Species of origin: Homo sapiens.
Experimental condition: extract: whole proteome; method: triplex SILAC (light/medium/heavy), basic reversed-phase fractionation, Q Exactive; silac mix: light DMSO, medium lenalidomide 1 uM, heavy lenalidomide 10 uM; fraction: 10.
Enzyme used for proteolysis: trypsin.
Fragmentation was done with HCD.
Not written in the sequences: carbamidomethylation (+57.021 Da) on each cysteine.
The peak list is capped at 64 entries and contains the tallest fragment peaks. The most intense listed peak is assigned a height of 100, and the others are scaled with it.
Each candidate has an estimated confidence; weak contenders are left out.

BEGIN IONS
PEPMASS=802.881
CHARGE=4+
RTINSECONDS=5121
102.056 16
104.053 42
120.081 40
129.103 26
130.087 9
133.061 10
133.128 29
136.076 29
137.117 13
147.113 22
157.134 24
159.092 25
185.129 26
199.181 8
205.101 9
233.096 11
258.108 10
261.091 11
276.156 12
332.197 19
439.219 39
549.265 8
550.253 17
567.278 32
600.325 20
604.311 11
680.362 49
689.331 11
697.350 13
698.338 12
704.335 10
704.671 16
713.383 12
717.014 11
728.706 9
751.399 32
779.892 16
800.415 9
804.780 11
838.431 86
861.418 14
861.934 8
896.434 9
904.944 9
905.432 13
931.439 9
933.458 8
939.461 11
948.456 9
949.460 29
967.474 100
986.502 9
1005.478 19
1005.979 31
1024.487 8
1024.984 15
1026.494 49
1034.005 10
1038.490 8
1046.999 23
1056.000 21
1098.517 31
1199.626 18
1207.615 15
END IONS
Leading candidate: LAFLMHSWKDTLDYSSNTMESALQYEK (99%)
Modifications: none | Chemical formula: C143H214N34O46S2 | Intensity explained: 74% | Backbone bonds with an ion: 19 of 26 | Organism: Homo sapiens | Observed mass: 3207.495 Da | Order not fixed by the main ion series: L1-A2, L4-H6, K9-D13
Ions assigned: 147.113 = y1, 276.156 = y2, 439.219 = y3, 567.278 = y4, 680.362 = y5, 751.399 = y6, 838.431 = y7, 967.474 = y8, 1098.517 = y9, 185.129 = b2, 332.197 = b3, 713.383 = b6, 800.415 = b7, 986.502 = b8, 779.892 = b13++, 861.418 = b14++, 904.944 = b15++, 948.456 = b16++, 1005.478 = b17++, 1056.000 = b18++, 704.335 = b18+++, 129.103 = y1-H2O, 130.087 = y1-NH3, 549.265 = y4-H2O, 550.253 = y4-NH3, 949.460 = y8-H2O, 896.434 = b15-NH3++, 1046.999 = b18-H2O++, 157.134 = a2, 205.101 = TM-CO internal, 233.096 = TM internal, 261.091 = ME internal, 102.056 = imm. E, 104.053 = imm. M, 120.081 = imm. F, 136.076 = imm. Y, 159.092 = imm. W, 704.671 = b18+++ isotope, 1005.979 = b17++ isotope